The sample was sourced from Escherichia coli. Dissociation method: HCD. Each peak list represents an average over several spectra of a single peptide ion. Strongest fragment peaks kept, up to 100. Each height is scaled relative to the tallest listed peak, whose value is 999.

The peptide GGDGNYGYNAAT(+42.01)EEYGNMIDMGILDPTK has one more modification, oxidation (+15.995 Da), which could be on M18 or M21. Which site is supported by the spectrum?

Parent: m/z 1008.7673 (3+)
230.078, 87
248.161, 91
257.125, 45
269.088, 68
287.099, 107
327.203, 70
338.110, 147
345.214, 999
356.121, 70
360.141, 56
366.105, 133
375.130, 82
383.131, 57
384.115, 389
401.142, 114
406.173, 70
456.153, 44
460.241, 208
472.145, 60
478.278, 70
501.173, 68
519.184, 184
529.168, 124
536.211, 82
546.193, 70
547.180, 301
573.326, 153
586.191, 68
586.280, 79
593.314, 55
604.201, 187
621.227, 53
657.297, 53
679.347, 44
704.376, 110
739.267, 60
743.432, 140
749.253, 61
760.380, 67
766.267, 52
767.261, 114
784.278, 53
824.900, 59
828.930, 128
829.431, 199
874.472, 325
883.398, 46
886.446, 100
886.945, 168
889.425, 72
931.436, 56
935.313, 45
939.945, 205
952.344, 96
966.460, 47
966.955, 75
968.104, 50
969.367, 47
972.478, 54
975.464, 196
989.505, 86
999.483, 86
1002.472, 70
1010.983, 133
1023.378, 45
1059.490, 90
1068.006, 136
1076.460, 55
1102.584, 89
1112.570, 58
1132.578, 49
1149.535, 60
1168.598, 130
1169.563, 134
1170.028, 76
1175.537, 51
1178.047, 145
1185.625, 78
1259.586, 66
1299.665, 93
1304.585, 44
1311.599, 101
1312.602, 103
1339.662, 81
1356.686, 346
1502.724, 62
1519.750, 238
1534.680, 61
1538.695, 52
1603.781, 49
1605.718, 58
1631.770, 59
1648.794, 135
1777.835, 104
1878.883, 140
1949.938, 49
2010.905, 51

The ion evidence from y(8) at 874.472, y(9) at 989.505 and y(10) at 1102.584 matches a modified M18 and not a modification on M21. Modification site M18, peptide GGDGNYGYNAAT(+42.01)EEYGNM(+15.99)IDMGILDPTK.

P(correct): 99%
Peaks accounted for:
248.161 → y(2)
345.214 → y(3)
460.241 → y(4)
573.326 → y(5)
743.432 → y(7)
874.472 → y(8)
989.505 → y(9)
1102.584 → y(10)
230.078 → b(3)
287.099 → b(4)
401.142 → b(5)
621.227 → b(7)
969.367 → b(10)
327.203 → y(3)-H2O
972.478 → y(9)-NH3
1185.625 → y(11)-CH4SO
1299.665 → y(12)-CH4SO
1356.686 → y(13)-CH4SO
1519.750 → y(14)-CH4SO
1648.794 → y(15)-CH4SO
1777.835 → y(16)-CH4SO
269.088 → b(4)-H2O
383.131 → b(5)-H2O
384.115 → b(5)-NH3
546.193 → b(6)-H2O
547.180 → b(6)-NH3
604.201 → b(7)-NH3
767.261 → b(8)-NH3
952.344 → b(10)-NH3
1023.378 → b(11)-NH3
257.125 → internal NAA
406.173 → internal GYNA